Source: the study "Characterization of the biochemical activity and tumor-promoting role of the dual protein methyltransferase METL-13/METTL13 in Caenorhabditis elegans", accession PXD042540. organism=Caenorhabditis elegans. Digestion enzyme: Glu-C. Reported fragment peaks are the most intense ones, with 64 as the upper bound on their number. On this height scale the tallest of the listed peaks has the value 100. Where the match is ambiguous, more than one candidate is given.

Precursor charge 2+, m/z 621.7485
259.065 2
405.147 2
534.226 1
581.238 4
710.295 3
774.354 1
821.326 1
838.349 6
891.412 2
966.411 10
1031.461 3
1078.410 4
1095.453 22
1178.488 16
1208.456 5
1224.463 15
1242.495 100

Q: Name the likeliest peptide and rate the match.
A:
1) M(ox)GM(ox)TKEQQEE (0.99)

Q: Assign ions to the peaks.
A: b6 at 710.295 | b7-64 at 774.354 | b7-17 at 821.326 | b7 at 838.349 | y7 at 891.412 | b8 at 966.411 | b9-64 at 1031.461 | b9 at 1095.453

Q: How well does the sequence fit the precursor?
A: The m/z should be 621.7525 in theory, so the error is -6.4 ppm.